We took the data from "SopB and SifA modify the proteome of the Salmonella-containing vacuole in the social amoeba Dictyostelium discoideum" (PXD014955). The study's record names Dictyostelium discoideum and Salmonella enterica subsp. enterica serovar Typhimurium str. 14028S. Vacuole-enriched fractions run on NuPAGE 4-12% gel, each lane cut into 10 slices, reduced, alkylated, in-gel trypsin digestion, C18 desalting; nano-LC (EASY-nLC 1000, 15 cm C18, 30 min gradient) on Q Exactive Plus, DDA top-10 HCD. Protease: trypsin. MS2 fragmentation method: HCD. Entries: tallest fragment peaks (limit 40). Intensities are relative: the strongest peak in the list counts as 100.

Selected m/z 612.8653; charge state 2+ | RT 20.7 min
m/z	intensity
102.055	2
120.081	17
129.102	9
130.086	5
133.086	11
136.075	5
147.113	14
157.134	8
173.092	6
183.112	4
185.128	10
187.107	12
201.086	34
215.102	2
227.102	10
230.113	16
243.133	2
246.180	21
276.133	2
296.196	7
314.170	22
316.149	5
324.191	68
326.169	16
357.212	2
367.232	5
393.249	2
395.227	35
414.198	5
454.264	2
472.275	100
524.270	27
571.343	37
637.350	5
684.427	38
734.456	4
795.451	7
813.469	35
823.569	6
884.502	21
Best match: QVLAEIVPEVK
Estimated confidence: very high, 99%
Modifications: none | Chemical formula: C56H97N13O17 | Intensity explained: 83% | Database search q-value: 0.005 | Protein: Small ribosomal subunit protein RACK1 (gpbB, P46800) | Order taken from the database: Q1-L3, P8-E9
Identified fragments:
102.055	2	imm E
120.081	17	?
129.102	9	y1-H2O
130.086	5	y1-NH3
133.086	11	?
136.075	5	?
147.113	14	y1
157.134	8	int. LA-CO
173.092	6	int. AE-CO
183.112	4	?
185.128	10	int. LA
187.107	12	?
201.086	34	int. AE
215.102	2	?
227.102	10	int. PE
230.113	16	?
243.133	2	int. EI
246.180	21	y2
276.133	2	?
296.196	7	?
314.170	22	int. LAE
316.149	5	?
324.191	68	b3-NH3
326.169	16	int. VPE
357.212	2	y3-H2O
367.232	5	?
393.249	2	?
395.227	35	b4-NH3
414.198	5	?
454.264	2	y4-H2O
472.275	100	y4
524.270	27	b5-NH3
571.343	37	y5
637.350	5	b6-NH3
684.427	38	y6
734.456	4	?
795.451	7	?
813.469	35	y7
823.569	6	?
884.502	21	y8